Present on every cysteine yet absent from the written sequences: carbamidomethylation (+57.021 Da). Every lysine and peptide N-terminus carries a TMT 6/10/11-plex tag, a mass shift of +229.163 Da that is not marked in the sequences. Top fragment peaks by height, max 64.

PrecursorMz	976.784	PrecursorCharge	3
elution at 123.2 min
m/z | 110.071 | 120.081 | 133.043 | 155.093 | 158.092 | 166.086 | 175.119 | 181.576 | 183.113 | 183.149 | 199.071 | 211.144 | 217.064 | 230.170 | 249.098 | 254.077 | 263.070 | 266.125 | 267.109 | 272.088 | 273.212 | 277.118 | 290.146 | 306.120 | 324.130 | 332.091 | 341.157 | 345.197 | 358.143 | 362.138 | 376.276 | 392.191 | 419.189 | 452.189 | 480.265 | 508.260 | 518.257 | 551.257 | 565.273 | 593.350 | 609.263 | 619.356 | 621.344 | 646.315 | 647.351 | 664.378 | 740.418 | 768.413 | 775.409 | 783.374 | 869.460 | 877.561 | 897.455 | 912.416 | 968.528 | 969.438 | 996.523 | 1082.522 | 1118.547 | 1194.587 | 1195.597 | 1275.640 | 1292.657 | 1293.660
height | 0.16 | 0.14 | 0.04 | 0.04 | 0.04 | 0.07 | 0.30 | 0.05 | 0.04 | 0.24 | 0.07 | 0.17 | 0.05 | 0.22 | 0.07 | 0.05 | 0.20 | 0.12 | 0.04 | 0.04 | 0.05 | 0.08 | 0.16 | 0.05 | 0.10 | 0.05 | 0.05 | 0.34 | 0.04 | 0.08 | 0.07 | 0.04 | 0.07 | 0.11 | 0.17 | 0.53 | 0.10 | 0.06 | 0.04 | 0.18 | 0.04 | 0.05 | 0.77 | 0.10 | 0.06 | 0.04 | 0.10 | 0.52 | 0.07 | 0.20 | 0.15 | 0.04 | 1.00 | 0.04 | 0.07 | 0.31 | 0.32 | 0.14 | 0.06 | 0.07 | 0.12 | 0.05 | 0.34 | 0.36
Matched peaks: 175.12 is y(1); 290.15 is y(2); 419.19 is y(3); 518.26 is y(4); 646.32 is y(5); 783.37 is y(6); 392.19 is y(6)^2; 912.42 is y(7); 969.44 is y(8); 1082.52 is y(9); 1195.60 is y(10); 1292.66 is y(11); 345.20 is b(1); 508.26 is b(2); 621.34 is b(3); 768.41 is b(4); 897.46 is b(5); 996.52 is b(6); 158.09 is y(1)-17; 1275.64 is y(11)-17; 1194.59 is b(8)-64; 480.27 is a(2); 593.35 is a(3); 740.42 is a(4); 869.46 is a(5); 968.53 is a(6); 183.15 is internal PL-28; 211.14 is internal PL; 249.10 is internal EH-18; 263.07 is internal M(ox)D; 266.13 is internal HQ; 267.11 is internal EH; 277.12 is internal FE; 306.12 is internal GEH-18; 324.13 is internal GEH; 362.14 is internal VM(ox)D; 452.19 is internal GEHQ; 647.35 is internal PLIGEH; 110.07 is imm(H); 120.08 is imm(F); 133.04 is imm(C(cam)); 230.17 is whole tag; 1293.66 is y(11) 13C
Putative IDs:
* DYIFEVM(ox)DCSMPLIGEHQVEDR [tentative, 55%]
* DYIFEVMDCSM(ox)PLIGEHQVEDR [tentative, 40%]
From protein: Synapsin-2 (Syn2, Q64332); Protein positions: 383-404; Protein's organism: Mus musculus; Neutral mass: 2927.330 Da

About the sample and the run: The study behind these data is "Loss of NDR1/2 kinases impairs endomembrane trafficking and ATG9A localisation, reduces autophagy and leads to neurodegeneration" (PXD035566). The sample originates from Mus musculus. Experimental condition: strain: C57BL/6J background; material: hippocampus; time: postnatal day 20; extract: total proteome (phospho-enrichment flow-through), high-pH reversed-phase fraction; tmt mix: 5 control and 5 Ndr1/2 double knockout hippocampi; fraction: high-pH fraction 4. Protein cleavage by trypsin. The fragmentation method was HCD, and the measurements were made on Orbitrap Eclipse.